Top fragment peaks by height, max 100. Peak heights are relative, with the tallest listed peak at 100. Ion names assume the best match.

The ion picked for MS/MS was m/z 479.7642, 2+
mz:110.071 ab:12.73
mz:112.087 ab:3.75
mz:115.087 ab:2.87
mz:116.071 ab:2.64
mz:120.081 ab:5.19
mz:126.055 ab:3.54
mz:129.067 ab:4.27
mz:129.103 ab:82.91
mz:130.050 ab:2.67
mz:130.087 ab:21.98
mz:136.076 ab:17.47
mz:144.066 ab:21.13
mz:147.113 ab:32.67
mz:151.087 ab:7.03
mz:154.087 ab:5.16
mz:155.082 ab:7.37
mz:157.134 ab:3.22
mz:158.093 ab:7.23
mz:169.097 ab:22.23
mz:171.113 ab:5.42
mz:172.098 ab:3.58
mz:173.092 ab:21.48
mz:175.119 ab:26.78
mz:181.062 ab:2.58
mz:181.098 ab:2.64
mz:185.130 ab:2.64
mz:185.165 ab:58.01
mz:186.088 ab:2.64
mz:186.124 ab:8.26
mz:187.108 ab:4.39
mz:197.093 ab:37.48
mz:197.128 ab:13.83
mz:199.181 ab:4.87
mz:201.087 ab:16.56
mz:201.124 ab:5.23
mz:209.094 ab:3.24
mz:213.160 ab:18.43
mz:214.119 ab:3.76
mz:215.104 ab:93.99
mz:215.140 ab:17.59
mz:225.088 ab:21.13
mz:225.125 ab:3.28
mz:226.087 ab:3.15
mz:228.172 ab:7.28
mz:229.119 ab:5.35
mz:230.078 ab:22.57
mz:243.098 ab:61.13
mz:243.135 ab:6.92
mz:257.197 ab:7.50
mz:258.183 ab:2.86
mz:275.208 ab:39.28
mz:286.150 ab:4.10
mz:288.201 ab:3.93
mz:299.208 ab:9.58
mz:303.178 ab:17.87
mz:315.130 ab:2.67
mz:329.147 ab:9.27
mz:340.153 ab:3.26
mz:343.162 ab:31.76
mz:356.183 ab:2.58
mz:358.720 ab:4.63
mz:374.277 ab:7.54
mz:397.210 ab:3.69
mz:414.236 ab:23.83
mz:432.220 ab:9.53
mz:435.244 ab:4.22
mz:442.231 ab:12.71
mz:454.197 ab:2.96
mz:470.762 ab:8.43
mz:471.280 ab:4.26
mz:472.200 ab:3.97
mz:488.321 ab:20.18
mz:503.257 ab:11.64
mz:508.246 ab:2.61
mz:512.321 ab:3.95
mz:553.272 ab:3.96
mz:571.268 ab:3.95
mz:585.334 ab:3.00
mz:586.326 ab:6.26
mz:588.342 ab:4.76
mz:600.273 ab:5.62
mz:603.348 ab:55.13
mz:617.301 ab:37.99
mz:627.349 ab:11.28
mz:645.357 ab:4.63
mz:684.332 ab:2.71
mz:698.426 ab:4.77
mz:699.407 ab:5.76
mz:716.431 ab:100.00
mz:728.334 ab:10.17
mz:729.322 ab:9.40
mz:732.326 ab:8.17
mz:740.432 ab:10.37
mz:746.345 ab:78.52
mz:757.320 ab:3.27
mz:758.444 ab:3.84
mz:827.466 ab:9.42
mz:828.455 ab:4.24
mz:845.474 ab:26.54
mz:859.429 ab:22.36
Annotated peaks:
147.113	y1+
275.208	y2+
374.277	y3+
488.321	y4+
603.348	y5+
716.431	y6+
358.720	y6++
845.474	y7+
243.098	b2+
356.183	b3+
129.103	y1-H2O+
130.087	y1-NH3+
257.197	y2-H2O+
258.183	y2-NH3+
585.334	y5-H2O+
586.326	y5-NH3+
698.426	y6-H2O+
699.407	y6-NH3+
827.466	y7-H2O+
828.455	y7-NH3+
414.236	y7-H2O++
225.088	b2-H2O+
215.104	a2+
470.762	parent-H2O++
329.147	internal DNV
343.162	internal IDN
442.231	internal IDNV
Suggested sequence: [Acetyl]-AEIDNVKK [85%]
PTMs: acetylation on the N-terminus; Chemical formula: C41H71N11O15; Theoretical neutral mass: 957.5131 Da; Error: +0.8 ppm; Matched intensity: 48%; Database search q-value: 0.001; From protein: Keratin, type II cytoskeletal 5 (KRT5, P13647); Protein's organism: Homo sapiens

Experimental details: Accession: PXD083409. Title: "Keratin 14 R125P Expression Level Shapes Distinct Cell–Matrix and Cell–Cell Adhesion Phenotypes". The sample was sourced from Homo sapiens. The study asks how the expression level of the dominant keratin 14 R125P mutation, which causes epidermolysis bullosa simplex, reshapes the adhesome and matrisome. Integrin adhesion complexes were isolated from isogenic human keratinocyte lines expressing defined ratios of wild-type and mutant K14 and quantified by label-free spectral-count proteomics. The sample: material: integrin adhesion complexes from keratinocytes; time: 72 h culture; extract: DTBP-crosslinked integrin adhesion complex isolation, in-gel trypsin digestion. Proteins were subjected to digestion with trypsin. Instrument = Q Exactive HF.